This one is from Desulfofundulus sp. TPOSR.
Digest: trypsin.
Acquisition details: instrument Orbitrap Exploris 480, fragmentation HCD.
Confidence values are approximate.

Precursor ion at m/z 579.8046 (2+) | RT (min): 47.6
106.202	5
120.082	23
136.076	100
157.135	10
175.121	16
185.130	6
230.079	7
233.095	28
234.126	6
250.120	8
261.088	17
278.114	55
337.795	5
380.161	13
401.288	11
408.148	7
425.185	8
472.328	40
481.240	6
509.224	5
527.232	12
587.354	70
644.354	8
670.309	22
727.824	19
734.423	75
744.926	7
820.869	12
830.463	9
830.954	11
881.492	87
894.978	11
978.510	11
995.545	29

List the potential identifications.
  YNFFDALLR | very strong

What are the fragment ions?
{"120.082": "imm. F", "136.076": "imm. Y", "157.135": "AL-CO internal", "175.121": "y1", "185.130": "AL internal", "250.120": "a2", "261.088": "b2-NH3", "278.114": "b2", "401.288": "y3", "425.185": "b3", "472.328": "y4", "587.354": "y5", "734.423": "y6", "881.492": "y7", "978.510": "y8-NH3", "995.545": "y8"}

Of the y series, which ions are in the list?
y1, y3, y4, y5, y6, y7 and y8.

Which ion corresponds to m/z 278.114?
The ion at m/z 278.114 is b2, corresponding to the first 2 residues (YN), charge 1+.

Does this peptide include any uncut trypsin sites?
No missed sites.